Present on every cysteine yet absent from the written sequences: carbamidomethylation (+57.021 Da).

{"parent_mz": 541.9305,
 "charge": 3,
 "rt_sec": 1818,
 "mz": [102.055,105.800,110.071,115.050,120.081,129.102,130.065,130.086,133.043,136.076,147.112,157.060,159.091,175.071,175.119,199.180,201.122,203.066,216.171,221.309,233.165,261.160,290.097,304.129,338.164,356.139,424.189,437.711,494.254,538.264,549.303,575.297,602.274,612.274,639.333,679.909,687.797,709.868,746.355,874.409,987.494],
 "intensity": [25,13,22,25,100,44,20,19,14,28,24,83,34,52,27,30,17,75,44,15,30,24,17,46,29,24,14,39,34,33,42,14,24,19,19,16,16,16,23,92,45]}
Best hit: SDSSFLLGAAHEFSR 99%
Modifications: none; Elemental formula: C71H106N20O24; Matched intensity: 50%; Bond coverage: 8 of 14; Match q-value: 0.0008; Taxon: Anncaliia algerae; Stretches of unproven order: S1-D2, S4-L6, G8-A9, E12-S14
Labelled peaks: 102.055 -> imm(E), 110.071 -> imm(H), 120.081 -> imm(F), 175.071 -> a2, 175.119 -> y1, 203.066 -> b2, 233.165 -> int(FL-CO), 261.160 -> int(FL), 290.097 -> b3, 338.164 -> y5^2, 437.711 -> y8^2, 494.254 -> y9^2, 538.264 -> y4, 746.355 -> y6, 874.409 -> y8, 987.494 -> y9

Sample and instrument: Species: Anncaliia algerae. Recorded for this sample: material: purified polar tubes from germinated spores; extract: total extract: 2.5% SDS with 100 mM DTT. The digestion used trypsin. Mass spectrometer: Q Exactive HF. Fragmentation method: HCD.